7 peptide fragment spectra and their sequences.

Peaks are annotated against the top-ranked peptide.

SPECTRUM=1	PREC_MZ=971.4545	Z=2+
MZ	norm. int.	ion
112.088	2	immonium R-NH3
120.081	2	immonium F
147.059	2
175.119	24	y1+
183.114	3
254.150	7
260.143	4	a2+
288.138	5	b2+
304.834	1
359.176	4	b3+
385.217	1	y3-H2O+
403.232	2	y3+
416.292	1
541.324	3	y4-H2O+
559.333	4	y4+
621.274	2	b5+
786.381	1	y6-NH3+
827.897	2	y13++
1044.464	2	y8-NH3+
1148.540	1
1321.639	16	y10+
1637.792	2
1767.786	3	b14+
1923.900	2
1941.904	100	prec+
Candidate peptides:
* LC[+71.0371]AFDFIEEEDRLDR	fairly high

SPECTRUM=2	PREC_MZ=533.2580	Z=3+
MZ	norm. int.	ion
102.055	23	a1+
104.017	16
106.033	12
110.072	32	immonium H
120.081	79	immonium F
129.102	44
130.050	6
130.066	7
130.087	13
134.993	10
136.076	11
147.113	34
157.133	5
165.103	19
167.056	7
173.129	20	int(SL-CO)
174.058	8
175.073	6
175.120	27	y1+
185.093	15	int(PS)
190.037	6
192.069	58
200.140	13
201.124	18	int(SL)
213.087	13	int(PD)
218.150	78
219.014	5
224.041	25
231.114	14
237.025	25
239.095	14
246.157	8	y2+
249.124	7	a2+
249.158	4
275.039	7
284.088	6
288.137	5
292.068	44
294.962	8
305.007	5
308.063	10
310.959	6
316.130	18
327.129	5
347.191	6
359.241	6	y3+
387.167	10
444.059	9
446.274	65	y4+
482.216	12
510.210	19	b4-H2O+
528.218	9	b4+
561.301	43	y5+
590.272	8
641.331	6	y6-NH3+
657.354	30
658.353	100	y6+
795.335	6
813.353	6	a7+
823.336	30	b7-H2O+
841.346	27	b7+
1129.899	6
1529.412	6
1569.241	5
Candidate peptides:
* EFNHPSEVPDSLAR	high
Elemental formula: C69H104N20O24
Monoisotopic mass: 1596.7532 Da
Mass error: -0.7 ppm

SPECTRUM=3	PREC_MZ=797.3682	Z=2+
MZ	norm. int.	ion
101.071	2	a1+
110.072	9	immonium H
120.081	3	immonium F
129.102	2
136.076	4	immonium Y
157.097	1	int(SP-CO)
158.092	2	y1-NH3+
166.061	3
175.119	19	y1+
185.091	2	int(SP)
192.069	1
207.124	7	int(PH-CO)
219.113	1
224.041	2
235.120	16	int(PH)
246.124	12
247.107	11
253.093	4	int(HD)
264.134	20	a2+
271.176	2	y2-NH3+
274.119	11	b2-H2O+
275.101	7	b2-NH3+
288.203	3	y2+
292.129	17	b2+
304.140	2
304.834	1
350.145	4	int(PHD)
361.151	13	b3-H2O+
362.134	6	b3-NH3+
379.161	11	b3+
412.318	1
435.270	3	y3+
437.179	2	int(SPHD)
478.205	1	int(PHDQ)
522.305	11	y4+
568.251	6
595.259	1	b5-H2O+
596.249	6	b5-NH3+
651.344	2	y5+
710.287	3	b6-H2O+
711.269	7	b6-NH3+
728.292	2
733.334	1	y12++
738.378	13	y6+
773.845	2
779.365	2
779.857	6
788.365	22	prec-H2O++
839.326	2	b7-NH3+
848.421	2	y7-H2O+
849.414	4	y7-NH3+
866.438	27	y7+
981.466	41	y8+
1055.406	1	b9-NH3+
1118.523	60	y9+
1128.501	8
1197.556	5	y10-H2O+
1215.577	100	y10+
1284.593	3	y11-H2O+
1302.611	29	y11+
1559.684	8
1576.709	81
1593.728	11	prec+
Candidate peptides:
* QYSPHDQSESFLR	high
Elemental formula: C69H100N20O24
Monoisotopic mass: 1592.7219 Da
Mass error: -0.1 ppm

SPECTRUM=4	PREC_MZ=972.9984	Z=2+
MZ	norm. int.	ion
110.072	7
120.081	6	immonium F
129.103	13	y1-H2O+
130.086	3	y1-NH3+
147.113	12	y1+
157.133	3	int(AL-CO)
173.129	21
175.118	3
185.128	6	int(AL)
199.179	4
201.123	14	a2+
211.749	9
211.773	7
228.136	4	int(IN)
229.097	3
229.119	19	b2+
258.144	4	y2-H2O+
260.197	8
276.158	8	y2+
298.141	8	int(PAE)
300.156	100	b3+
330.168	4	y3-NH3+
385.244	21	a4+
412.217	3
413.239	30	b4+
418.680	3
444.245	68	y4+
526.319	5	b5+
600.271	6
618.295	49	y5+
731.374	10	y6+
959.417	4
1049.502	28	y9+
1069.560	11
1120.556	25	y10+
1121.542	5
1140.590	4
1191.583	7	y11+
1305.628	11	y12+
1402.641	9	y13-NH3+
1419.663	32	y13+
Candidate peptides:
* LDALINNAAGNFIC[+71.0371]PAEK	fairly high

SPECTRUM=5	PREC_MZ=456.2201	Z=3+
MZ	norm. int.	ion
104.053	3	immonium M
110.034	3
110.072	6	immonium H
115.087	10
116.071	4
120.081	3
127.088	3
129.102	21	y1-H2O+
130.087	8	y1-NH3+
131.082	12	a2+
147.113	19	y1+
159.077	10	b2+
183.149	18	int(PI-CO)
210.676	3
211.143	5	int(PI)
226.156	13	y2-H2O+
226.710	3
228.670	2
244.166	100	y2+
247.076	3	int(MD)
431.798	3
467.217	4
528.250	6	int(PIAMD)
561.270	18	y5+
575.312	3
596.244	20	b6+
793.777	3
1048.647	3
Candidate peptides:
* ASNHGEPIAMDPK	fairly high
Elemental formula: C57H91N17O20S
Monoisotopic mass: 1365.6347 Da
Mass error: +2.8 ppm

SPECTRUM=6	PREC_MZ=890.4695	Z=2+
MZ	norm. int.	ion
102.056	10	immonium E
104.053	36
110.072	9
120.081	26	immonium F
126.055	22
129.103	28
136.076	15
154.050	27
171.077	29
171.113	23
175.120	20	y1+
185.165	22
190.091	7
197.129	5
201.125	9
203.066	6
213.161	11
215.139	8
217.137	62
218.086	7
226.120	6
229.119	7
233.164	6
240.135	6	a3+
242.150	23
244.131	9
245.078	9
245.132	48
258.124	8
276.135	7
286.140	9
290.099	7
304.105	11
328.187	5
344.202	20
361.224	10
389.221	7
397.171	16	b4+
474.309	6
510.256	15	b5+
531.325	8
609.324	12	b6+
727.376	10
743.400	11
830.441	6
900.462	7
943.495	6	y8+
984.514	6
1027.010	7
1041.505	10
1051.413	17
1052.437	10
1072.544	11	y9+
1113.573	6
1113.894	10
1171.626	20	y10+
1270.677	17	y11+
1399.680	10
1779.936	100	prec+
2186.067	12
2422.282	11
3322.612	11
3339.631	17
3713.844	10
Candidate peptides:
* (-17.03)-QGVEIVVESTGFFTKR	fairly high
Elemental formula: C81H126N20O25
Monoisotopic mass: 1778.9203 Da
Mass error: +2.3 ppm

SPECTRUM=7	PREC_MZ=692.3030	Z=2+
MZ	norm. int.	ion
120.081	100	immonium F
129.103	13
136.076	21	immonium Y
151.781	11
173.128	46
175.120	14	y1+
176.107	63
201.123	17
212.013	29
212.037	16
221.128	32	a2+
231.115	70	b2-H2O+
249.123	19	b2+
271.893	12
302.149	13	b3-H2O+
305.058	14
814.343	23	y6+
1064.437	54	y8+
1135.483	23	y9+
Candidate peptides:
* FTASYC[+71.0371]QYSSR	fairly high

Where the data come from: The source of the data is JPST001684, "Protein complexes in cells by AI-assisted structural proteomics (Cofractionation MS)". In terms of species, the sample is from Bacillus subtilis subsp. subtilis str. 168. Proteolysis: trypsin. The instrument used was Q Exactive.